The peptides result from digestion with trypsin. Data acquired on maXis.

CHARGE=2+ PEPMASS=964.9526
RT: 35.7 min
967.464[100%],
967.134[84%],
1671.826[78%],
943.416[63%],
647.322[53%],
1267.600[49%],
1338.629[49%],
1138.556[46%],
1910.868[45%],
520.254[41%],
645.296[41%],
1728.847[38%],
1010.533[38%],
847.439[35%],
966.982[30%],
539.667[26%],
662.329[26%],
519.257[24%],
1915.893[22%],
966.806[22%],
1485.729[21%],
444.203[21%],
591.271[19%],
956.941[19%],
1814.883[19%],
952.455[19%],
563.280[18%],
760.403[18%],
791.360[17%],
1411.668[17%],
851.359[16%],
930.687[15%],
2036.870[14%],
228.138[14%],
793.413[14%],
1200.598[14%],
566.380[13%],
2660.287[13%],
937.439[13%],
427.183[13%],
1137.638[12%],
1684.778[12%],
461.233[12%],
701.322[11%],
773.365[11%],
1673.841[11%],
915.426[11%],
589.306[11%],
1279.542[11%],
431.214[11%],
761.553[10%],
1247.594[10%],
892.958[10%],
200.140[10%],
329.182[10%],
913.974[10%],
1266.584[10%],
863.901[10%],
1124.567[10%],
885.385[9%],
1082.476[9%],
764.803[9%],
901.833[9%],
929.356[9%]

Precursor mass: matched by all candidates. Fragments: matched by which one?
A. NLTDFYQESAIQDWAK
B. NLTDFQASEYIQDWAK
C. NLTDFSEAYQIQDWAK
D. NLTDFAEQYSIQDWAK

Choice D, NLTDFAEQYSIQDWAK. Ion matches (b and y): 10 for A, 10 for B, 10 for C and 15 for D.

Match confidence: secure, 99%
Marked peaks: 200.14 is a2, 228.14 is b2, 329.18 is b3, 427.18 is b4-NH3, 444.20 is b4, 519.26 is y4, 591.27 is b5, 645.30 is b6-NH3, 647.32 is y5, 760.40 is y6, 791.36 is b7, 847.44 is y7, 1082.48 is b9, 1138.56 is y9, 1267.60 is y10, 1338.63 is y11, 1485.73 is y12, 1684.78 is y14-NH3, 1814.88 is y15